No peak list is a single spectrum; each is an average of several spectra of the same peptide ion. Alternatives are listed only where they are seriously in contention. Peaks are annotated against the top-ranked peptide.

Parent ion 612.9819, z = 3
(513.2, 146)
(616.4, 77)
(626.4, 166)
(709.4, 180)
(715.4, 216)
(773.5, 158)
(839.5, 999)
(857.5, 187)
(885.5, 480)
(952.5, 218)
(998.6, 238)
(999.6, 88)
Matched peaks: [(839.5, "y6"), (952.5, "y7"), (715.4, "b6"), (885.5, "b8"), (998.6, "b9"), (513.2, "b4-18"), (626.4, "b5-18"), (616.4, "a5"), (857.5, "a8"), (999.6, "b9+i")]
Proposed sequence: EYHTIAGLLMEYLQR (uncertain)

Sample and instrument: Taxon: Escherichia coli. Acquired with HCD fragmentation. Fragment m/z values are accurate only to about 0.5.